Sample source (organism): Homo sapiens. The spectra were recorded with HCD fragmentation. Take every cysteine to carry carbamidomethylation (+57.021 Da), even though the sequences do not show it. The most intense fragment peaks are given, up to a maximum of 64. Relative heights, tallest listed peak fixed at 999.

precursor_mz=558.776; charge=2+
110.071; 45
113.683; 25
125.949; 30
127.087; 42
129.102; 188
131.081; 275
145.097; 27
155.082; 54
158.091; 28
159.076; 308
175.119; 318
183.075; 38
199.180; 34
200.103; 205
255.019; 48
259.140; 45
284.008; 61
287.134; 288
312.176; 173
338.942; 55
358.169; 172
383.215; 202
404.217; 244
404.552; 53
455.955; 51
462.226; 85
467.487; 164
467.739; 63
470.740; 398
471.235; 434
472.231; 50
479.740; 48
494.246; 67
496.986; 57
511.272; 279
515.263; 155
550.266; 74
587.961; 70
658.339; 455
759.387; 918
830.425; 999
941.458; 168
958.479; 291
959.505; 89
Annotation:
| m/z | ion |
|---|---|
| 175.119 | y1 +R |
| 312.176 | y2 +H |
| 383.215 | y3 +A |
| 511.272 | y4 +Q |
| 658.339 | y5 +F |
| 759.387 | y6 +T |
| 830.425 | y7 +A |
| 958.479 | y8 +Q |
| 479.740 | y8²⁺ |
| 515.263 | y9²⁺ +A |
| 159.076 | b2 +SA |
| 287.134 | b3 +Q |
| 358.169 | b4 +A |
| 158.091 | y1-NH3 |
| 494.246 | y4-NH3 |
| 941.458 | y8-NH3 |
| 470.740 | y8-H2O²⁺ |
| 471.235 | y8-NH3²⁺ |
| 131.081 | a2 |
| 259.140 | a3 |
| 550.266 | p-NH3²⁺ |
| 200.103 | int(AQ) |
| 110.071 | Imm-H |
ID: SAQATFQAHR [90%]
Formula: C47H73N17O15; Monoisotopic mass: 1115.5472 Da; Explained intensity: 81%; Protein: Arfaptin-2 (ARFIP2, P53365); Species: Homo sapiens; Residues the ladder does not order: none